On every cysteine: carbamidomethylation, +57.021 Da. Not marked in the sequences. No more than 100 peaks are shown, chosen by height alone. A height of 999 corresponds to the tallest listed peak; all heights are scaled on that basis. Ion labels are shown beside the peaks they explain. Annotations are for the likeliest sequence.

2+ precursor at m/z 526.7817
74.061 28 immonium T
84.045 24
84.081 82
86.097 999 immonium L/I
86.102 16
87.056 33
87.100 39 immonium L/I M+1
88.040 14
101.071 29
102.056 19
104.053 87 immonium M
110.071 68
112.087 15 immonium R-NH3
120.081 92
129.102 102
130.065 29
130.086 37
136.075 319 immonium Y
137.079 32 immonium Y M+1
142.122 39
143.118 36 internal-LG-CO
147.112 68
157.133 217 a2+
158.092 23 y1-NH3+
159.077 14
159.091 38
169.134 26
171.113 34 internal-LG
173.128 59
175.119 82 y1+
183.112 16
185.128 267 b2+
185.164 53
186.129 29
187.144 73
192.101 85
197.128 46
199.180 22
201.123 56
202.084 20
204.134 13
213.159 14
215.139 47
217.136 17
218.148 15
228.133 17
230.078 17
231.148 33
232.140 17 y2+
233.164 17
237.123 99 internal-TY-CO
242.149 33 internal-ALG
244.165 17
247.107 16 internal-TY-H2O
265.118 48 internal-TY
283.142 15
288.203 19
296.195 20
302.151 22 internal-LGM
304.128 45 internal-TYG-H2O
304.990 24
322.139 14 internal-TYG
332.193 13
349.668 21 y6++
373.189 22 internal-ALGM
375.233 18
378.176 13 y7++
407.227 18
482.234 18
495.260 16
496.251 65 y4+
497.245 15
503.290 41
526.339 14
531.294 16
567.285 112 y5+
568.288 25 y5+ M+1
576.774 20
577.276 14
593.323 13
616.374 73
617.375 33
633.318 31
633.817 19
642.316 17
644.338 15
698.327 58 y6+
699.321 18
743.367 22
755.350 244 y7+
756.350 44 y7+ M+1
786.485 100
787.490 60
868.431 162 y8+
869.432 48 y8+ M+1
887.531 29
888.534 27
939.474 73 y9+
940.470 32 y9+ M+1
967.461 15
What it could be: {"IALGMATYGR": "very high"}
PTMs: none; Elemental formula: C46H77N13O13S; Monoisotopic mass: 1051.5485 Da; Precursor mass error: +0.4 ppm; Share of listed intensity explained: 61%; Bond coverage: 8 of 9; Neutral mass: 1051.549 Da

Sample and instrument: Protein digestion was performed with trypsin. The peptide ions were fragmented by HCD; the mass spectrometer was Q Exactive HF-X.